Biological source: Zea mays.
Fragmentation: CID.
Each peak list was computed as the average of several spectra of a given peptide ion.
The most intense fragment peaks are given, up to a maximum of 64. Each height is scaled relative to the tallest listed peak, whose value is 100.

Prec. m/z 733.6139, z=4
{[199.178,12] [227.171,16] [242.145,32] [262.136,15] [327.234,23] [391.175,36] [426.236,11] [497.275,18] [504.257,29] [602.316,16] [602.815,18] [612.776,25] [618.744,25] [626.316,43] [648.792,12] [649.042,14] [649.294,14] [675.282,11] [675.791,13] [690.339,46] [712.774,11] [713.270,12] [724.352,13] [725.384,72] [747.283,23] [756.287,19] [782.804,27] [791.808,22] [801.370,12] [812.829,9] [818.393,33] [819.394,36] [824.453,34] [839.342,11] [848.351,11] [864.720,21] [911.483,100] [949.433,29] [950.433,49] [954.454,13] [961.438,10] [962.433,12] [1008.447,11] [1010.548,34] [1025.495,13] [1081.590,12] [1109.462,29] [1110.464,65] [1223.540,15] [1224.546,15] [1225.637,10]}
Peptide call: LLLPVDGAHPSAC(cam)EDMGSAVSVVEAAAHK (prob. 0.90)
Modifications: carbamidomethylation on C13
Calculated monoisotopic mass: 2930.4266 Da
Share of listed intensity explained: 37%
Bonds covered: 12 of 28
Identified fragments: 426.236: y4+, 497.275: y5+, 626.316: y6+, 725.384: y7+, 824.453: y8+, 911.483: y9+, 1010.548: y10+, 1081.590: y11+, 1225.637: y13+, 1008.447: y20++, 864.720: y26+++, 648.792: y26++++, 227.171: b2+, 961.438: b19++, 199.178: a2+, 649.042: y26++++ 13C, 649.294: y26++++ 13C2